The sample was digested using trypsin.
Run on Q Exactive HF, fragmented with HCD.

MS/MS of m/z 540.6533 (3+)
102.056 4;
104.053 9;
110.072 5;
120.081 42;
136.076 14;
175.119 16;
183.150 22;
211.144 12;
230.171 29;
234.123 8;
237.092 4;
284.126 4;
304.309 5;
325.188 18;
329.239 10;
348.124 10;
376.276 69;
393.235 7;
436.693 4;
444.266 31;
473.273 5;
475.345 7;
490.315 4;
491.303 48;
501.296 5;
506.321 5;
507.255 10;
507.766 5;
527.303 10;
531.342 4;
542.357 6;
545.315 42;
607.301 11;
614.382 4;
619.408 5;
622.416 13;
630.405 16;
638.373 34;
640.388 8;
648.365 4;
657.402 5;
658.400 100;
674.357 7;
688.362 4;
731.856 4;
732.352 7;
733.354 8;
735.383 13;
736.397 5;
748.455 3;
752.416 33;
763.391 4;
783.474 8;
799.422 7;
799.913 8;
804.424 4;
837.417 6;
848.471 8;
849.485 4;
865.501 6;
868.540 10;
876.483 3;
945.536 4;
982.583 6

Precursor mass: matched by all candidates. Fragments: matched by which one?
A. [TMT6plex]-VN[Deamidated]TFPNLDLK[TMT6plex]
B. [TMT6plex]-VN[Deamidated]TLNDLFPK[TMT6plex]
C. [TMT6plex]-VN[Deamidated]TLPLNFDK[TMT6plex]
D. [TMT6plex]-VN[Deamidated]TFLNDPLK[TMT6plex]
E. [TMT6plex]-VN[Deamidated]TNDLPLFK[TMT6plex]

(C)

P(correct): 0.99
Ions assigned: imm. F (120.081) | internal LP-CO (183.150) | internal LP (211.144) | intact tag (230.171) | internal PLN (325.188) | b1 (329.239) | y1 (376.276) | b2 (444.266) | y6-NH3++ (473.273) | y2 (491.303) | b3-H2O (527.303) | b3 (545.315) | a4 (630.405) | y3 (638.373) | b4-H2O (640.388) | b4 (658.400) | y4-NH3 (735.383) | y4 (752.416) | y5-NH3 (848.471) | y5 (865.501) | b6 (868.540) | y6-NH3 (945.536) | b7 (982.583)